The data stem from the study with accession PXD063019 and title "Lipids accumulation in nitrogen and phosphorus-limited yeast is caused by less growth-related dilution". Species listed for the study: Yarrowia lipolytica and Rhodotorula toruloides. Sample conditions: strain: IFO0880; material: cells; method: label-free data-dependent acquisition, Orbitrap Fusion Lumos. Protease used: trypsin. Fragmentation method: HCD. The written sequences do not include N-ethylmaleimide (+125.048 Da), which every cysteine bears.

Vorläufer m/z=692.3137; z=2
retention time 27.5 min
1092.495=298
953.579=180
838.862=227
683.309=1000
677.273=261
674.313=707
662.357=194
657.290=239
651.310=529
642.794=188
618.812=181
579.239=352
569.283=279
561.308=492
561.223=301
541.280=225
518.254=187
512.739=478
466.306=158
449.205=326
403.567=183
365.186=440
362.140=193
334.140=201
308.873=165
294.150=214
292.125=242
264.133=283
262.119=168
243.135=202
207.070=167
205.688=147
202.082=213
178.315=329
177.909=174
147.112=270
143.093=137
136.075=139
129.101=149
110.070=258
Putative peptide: QYSNNDTPVAM[Oxidation]K (0.99)
Modifications: oxidation on M11
Formula: C57H90N16O22S
Calculated monoisotopic mass: 1382.6136 Da
Intensity explained: 34%
Backbone bonds with an ion: 6 of 11
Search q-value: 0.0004
Observed mass: 1382.613 Da
Residues the ladder does not order: Q1-Y2, S3-D6, P8-V9
Interpreted peaks:
136.075 → immonium Y
147.112 → y1
264.133 → a2
292.125 → b2
294.150 → y2
362.140 → b3-NH3
365.186 → y3
561.308 → y5
662.357 → y6
683.309 → precursor-H2O²⁺
1092.495 → y10